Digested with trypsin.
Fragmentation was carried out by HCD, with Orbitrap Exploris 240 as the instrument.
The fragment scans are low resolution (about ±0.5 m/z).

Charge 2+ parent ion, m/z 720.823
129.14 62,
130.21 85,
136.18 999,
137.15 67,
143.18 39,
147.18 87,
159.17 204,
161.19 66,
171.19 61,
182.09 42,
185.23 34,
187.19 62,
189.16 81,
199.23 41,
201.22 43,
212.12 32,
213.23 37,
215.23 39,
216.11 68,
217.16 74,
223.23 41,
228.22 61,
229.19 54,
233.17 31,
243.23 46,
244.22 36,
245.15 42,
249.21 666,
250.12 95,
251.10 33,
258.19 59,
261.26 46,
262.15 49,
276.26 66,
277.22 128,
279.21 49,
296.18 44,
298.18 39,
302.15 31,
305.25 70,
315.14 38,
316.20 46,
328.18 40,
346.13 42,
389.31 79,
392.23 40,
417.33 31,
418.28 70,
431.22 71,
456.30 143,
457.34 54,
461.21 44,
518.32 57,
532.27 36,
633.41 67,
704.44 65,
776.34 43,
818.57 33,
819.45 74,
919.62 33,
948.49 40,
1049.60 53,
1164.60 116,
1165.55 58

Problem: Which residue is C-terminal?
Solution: Lysine, written K.

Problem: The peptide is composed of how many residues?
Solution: 12 residues.

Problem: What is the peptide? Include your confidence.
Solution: YLDTEDADEIEK
P(correct): 0.99
Alternatives: none in contention

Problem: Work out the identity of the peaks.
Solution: 129.14 is y1-18, 130.21 is y1-17, 147.18 is y1, 249.21 is a2, 258.19 is y2-18, 276.26 is y2, 277.22 is b2, 389.31 is y3, 392.23 is b3, 518.32 is y4, 633.41 is y5, 704.44 is y6, 819.45 is y7, 948.49 is y8, 1049.60 is y9, 1164.60 is y10, 1165.55 is b10

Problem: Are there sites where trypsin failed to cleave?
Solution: Zero missed sites.

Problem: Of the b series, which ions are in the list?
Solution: b2, b3 and b10.